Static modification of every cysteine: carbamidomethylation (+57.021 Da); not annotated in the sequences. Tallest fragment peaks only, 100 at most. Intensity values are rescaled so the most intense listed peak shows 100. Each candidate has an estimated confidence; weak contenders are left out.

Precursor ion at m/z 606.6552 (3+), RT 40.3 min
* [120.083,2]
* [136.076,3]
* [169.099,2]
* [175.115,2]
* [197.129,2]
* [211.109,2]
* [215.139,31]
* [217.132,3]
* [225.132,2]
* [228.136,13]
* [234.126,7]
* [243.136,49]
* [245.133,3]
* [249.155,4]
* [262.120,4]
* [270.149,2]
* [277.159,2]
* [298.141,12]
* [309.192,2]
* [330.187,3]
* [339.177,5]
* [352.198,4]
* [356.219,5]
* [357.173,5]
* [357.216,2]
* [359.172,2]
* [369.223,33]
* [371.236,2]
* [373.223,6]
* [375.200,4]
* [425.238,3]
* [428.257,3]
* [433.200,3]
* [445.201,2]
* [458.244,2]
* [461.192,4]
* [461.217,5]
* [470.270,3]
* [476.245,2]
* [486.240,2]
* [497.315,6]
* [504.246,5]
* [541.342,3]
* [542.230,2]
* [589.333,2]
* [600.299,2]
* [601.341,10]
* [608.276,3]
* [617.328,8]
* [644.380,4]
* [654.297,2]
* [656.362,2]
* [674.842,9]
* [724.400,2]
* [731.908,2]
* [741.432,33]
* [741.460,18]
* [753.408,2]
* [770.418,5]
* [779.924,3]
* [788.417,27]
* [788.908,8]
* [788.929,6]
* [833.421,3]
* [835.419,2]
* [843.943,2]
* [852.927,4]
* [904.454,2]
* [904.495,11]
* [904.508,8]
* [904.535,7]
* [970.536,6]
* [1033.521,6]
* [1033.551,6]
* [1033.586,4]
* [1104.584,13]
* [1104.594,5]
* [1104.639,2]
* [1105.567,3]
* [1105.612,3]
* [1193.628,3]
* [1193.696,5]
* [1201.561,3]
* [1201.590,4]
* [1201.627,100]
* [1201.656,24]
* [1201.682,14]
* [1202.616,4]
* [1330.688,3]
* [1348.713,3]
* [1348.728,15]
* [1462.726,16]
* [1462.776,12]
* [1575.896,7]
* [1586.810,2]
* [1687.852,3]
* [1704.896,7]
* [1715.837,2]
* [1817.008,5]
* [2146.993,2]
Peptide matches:
1. IEINFPAEYPFKPPR | very strong, 99%
Mods: none; Monoisotopic mass: 1816.9512 Da; Error: -4.1 ppm; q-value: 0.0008; Observed mass: 1816.944 Da
Annotation: 120.08 [Imm-F]; 136.08 [Imm-Y]; 175.12 [y1]; 215.14 [a2]; 228.14 [internal IN]; 243.14 [b2]; 262.12 [internal NF]; 298.14 [internal PAE]; 352.20 [y3-NH3]; 356.22 [b3]; 357.17 [internal EIN]; 359.17 [internal NFP]; 369.22 [y3]; 373.22 [internal PFK]; 375.20 [internal INF]; 470.27 [b4]; 497.32 [y4]; 504.25 [internal EINF]; 589.33 [a5]; 600.30 [b5-NH3]; 617.33 [b5]; 644.38 [y5]; 724.40 [y6-NH3]; 741.43 [y6]; 788.42 [y13 2+]; 843.94 [y14-H2O 2+]; 852.93 [y14 2+]; 904.51 [y7]; 1033.55 [y8]; 1104.58 [y9]; 1201.63 [y10]; 1330.69 [y11-H2O]; 1348.71 [y11]; 1462.73 [y12]; 1687.85 [y14-NH3]; 1704.90 [y14]

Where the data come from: Descriptive proteome analysis of the venom of the wasp Vespa mandarinia, alongside peptidome and metabolome analyses, to catalogue venom proteins, toxic peptides and bioactive metabolites. This dataset has a single proteomics run and no comparison groups. Experimental condition: organism: Vespa mandarinia; material: venom sac (female wasp); extract: acetone-precipitated protein, SDS-PAGE in-gel tryptic digest. Digestion enzyme: trypsin. Spectra were acquired on TripleTOF 5600+.